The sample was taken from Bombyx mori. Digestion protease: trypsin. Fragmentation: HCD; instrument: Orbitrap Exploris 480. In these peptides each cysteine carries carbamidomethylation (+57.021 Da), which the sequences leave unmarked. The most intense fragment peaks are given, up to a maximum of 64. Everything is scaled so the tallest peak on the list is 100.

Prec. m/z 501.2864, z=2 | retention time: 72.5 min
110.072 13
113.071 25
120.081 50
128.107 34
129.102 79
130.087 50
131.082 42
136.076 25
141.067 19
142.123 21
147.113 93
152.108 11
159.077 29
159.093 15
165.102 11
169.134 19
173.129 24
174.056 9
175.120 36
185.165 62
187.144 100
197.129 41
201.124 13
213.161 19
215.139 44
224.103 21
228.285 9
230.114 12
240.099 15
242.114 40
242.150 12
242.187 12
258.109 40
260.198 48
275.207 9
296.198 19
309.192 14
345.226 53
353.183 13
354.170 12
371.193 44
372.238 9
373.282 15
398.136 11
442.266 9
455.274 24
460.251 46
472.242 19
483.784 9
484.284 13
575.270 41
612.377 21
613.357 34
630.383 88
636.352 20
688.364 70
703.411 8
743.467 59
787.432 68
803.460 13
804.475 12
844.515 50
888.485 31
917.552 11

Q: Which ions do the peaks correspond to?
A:
- a2+, 187.144
- y6+, 688.364
- y7+, 787.432
- y3+, 345.226
- y4+, 460.251
- b2+, 215.139
- y5+, 575.270
- b2-H2O+, 197.129
- y1+, 175.120
- y8+, 888.485
- b3-H2O+, 296.198

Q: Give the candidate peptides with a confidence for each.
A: LTVLDN[Deamidated]GLR
Chance of being right: 99%
Other candidates: n/a

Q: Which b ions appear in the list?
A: b2.

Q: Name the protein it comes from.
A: Mitochondrial-processing peptidase subunit beta (A0A8R2GE06), residues 39 to 47.